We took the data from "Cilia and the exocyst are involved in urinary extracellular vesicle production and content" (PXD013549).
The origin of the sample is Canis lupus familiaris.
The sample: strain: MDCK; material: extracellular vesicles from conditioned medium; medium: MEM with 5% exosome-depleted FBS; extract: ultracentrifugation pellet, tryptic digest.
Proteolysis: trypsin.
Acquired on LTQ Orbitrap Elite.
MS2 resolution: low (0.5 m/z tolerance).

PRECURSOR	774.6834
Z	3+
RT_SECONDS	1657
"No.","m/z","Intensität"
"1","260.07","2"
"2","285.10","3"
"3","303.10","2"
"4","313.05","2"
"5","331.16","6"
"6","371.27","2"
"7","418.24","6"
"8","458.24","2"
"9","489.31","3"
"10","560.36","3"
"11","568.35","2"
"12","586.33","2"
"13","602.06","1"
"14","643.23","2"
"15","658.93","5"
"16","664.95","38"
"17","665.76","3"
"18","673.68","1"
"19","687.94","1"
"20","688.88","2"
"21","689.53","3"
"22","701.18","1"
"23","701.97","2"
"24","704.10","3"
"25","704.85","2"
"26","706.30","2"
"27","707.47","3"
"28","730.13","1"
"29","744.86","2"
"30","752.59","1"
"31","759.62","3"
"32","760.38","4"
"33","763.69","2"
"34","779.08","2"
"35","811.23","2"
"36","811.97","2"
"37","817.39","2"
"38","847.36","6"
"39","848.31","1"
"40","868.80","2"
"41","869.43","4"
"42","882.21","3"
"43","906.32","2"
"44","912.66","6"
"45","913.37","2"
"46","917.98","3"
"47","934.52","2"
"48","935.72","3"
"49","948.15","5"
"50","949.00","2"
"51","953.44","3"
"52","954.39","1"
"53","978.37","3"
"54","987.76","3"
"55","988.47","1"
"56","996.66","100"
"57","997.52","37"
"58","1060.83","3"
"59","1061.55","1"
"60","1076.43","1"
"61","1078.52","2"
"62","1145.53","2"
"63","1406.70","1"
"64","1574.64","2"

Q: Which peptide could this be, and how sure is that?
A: SDGAPASDSKPSSGGSSSAEAAPSSK
Certainty: very high, 99%

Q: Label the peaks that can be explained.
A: 260.07 b3 | 313.05 b4-H2O | 331.16 b4 | 418.24 y4 | 489.31 y5 | 560.36 y6 | 586.33 b7 | 664.95 y22(3+) | 704.10 y16(2+) | 760.38 y8 | 847.36 y9 | 848.31 y9+i | 868.80 y19(2+) | 912.66 y20(2+) | 934.52 y10 | 948.15 y21(2+) | 996.66 y22(2+) | 1078.52 y12 | 1406.70 y16